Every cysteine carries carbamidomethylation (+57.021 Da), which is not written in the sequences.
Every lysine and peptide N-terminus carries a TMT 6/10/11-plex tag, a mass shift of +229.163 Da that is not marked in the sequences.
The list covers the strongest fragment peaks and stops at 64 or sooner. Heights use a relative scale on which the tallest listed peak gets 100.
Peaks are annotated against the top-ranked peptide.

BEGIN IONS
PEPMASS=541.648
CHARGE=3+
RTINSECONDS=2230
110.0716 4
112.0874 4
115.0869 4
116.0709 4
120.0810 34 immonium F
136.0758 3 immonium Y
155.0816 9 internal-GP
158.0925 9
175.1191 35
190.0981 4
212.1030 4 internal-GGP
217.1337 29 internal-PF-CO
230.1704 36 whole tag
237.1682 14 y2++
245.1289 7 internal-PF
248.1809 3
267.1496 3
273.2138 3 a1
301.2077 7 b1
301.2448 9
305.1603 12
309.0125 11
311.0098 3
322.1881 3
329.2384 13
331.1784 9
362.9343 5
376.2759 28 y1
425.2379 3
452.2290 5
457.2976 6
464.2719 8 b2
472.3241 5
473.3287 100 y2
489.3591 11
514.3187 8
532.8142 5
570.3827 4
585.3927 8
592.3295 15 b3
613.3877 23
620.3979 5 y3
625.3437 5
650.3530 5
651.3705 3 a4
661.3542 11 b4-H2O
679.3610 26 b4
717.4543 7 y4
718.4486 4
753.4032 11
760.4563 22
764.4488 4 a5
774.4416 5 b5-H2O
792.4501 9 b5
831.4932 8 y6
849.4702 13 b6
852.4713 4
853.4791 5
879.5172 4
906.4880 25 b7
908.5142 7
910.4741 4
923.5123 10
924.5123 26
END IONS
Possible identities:
* AYQSLGGPFPK [99%]
PTMs: only the fixed ones
Theoretical neutral mass: 1621.9234 Da
Share of listed intensity explained: 56%
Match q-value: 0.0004
Species: Mus musculus

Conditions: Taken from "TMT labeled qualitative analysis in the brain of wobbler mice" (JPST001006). Organism of origin: Mus musculus. Sample conditions: material: brain; tmt mix: wobbler and wild type; fraction: 5. Enzyme used for proteolysis: trypsin. Spectra from Q Exactive.